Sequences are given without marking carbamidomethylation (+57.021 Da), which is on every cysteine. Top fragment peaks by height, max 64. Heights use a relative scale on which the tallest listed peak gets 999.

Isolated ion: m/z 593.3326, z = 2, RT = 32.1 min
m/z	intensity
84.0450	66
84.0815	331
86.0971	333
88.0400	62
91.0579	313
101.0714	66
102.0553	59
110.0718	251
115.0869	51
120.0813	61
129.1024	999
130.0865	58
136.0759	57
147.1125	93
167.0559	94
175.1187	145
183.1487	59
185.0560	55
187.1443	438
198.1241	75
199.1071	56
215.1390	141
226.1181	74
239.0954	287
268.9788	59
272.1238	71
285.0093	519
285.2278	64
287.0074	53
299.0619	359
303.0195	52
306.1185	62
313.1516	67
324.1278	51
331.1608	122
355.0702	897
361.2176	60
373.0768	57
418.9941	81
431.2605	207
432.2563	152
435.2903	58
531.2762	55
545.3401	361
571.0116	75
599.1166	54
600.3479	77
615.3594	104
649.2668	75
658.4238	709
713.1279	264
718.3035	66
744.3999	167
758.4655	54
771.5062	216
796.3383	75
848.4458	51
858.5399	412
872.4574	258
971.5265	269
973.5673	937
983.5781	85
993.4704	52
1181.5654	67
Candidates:
* TIVQENNVLR (prob. 99%)
Molecular formula: C50H88N16O17
Monoisotopic mass: 1184.6513 Da
Matched intensity: 17%
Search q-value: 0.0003
From protein: Type 1 phosphatases regulator YPI2 (YPI2, Q59ZU1)
Measured neutral mass: 1184.651 Da
Residues whose order the peaks leave open: T1-I2, N6-L9
Assignments: 187.1443 -> a2+ | 86.0971 -> imm L/I | 971.5265 -> y8+ | 872.4574 -> y7+ | 744.3999 -> y6+ | 175.1187 -> y1+ | 215.1390 -> b2+ | 615.3594 -> y5+ | 84.0450 -> imm E-H2O | 101.0714 -> imm Q | 102.0553 -> imm E

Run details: The specimen is from Candida albicans. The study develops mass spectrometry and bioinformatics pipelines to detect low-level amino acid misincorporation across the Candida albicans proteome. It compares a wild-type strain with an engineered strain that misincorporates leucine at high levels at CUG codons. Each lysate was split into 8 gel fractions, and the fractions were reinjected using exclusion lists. Conditions of this sample: strain: T0; genotype: wild type; material: cells; medium: YPD; time: exponential phase (OD 1.0-1.5). Proteolytic enzyme: trypsin. Note that the instrument was Q Exactive.